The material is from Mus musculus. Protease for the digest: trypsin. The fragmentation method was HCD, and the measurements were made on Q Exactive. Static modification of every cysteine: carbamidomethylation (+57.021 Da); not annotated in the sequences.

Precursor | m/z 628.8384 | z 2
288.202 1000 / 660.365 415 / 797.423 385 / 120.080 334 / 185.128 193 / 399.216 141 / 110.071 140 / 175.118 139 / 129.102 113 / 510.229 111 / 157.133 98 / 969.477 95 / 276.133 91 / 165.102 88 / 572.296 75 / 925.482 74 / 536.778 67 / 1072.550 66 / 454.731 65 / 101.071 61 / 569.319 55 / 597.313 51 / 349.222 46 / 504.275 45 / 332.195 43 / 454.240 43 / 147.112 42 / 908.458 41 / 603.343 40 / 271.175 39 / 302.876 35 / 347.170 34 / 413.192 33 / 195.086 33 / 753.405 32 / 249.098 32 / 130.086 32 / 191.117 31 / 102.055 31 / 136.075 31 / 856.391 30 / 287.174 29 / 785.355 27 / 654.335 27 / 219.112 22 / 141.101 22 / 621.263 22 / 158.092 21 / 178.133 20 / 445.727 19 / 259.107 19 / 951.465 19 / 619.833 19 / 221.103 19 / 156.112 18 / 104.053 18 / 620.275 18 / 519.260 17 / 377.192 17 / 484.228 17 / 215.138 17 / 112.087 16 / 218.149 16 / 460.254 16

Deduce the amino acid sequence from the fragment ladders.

The precursor at m/z 628.8384, charge 2+, has a neutral mass of 1255.662 Da.

From a start of water plus a proton (19.018), the y ions read from the C-terminal end:
y1 175.118: +156.100 = R
y2 288.202: +113.084 = L/I
y4 504.275: +216.073 = maybe D + T, or E + S; order not shown
y5 603.343: +99.068 = V
y6 660.365: +57.022 = G
y7 797.423: +137.058 = H
y8 925.482: +128.059 = Q
y9 1072.550: +147.068 = F
Remaining mass between the last y ion and MH+: 184.12 = maybe A + L/I; order not shown

b series | from N-terminus | start H+ (1.007):
b2 185.128: +184.121 = maybe A + L/I; order not shown
b3 332.195: +147.067 = F
b4 460.254: +128.059 = Q
b5 597.313: +137.059 = H
b6 654.335: +57.022 = G
b7 753.405: +99.070 = V
b9 969.477: +216.072 = maybe D + T, or E + S; order not shown
How far from the last b ion to MH+ minus water? 269.18 = maybe L/I + R; order not shown

Together the steps give [184.121 Da]FQHGV[216.072 Da]LR, with each open stretch written as its mass. L stands for leucine or isoleucine, which have the same mass.

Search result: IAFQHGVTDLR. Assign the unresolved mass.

- IA: calculated 184.121, observed 184.121
- TD: calculated 216.075, observed 216.072
Its calculated mass is 1255.667 Da, and the precursor gives 1255.662.

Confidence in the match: 0.99
Peak identities: y1 175.118, y2 288.202, y4 504.275, y5 603.343, y6 660.365, y7 797.423, y7++ 399.216, y8 925.482, y9 1072.550, y9++ 536.778, y10++ 572.296, b2 185.128, b3 332.195, b4 460.254, b5 597.313, b6 654.335, b7 753.405, b9 969.477, y1-NH3 158.092, y2-NH3 271.175, y8-NH3 908.458, y8-H2O++ 454.240, y8-NH3++ 454.731, b9-H2O 951.465, a2 157.133, a5 569.319, p-H2O++ 619.833, int AF-CO 191.117, int HG 195.086, int AF 219.112, int FQ 276.133, int AFQ 347.170, int FQH 413.192, int AFQH 484.228, imm(Q) 101.071, imm(H) 110.071, imm(R-NH3) 112.087, imm(F) 120.080